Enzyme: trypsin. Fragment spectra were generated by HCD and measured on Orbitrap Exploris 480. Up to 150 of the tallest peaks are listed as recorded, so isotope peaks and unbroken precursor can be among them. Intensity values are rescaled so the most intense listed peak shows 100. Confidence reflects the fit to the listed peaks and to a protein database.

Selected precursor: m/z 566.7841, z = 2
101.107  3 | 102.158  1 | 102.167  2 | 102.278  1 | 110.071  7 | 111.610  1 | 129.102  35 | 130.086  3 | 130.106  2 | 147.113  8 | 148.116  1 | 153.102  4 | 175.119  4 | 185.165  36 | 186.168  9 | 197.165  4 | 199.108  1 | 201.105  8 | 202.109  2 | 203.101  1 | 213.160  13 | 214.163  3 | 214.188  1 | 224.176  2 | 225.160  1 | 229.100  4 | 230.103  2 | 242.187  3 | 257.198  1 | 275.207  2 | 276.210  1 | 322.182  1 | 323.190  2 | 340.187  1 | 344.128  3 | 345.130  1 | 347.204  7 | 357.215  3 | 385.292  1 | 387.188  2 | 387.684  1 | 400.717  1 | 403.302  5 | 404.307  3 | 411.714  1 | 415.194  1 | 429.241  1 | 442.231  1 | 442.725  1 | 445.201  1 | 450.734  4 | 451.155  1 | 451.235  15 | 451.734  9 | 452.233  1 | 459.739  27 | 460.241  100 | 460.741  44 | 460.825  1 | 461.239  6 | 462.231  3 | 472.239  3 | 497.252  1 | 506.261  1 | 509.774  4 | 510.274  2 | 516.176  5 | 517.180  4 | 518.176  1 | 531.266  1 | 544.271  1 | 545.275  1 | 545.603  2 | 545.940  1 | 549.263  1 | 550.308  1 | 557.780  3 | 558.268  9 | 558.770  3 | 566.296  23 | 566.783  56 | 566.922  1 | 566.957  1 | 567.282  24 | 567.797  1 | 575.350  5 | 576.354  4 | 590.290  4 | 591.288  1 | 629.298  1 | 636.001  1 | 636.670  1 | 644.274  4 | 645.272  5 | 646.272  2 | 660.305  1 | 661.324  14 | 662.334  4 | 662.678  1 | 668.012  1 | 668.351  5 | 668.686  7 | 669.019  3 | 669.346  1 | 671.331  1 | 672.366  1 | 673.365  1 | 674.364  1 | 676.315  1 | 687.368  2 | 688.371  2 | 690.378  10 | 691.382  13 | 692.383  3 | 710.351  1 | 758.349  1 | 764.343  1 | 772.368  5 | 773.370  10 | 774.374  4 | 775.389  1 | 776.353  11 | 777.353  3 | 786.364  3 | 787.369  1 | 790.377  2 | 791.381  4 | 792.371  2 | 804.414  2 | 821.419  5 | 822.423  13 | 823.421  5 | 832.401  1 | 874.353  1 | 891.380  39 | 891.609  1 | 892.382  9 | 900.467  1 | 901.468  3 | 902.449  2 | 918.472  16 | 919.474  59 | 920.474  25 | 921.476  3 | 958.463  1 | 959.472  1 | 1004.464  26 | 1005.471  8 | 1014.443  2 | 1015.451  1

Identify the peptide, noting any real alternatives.
  KLDDAQDATR	near certain

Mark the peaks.
101.107 a1
175.119 y1
214.188 a2
224.176 b2-H2O
225.160 b2-NH3
242.187 b2
340.187 b3-NH3
347.204 y3
357.215 b3
445.201 y4-NH3
462.231 y4
472.239 b4
557.780 precursor-H2O++
558.268 precursor-NH3++
558.770 precursor-NH3++ isotope
566.783 precursor++
567.282 precursor++ isotope
590.290 y5
591.288 y5 isotope
661.324 y6
671.331 b6
758.349 y7-H2O
776.353 y7
777.353 y7 isotope
786.364 b7
787.369 b7 isotope
874.353 y8-NH3
891.380 y8
892.382 y8 isotope
1004.464 y9
1005.471 y9 isotope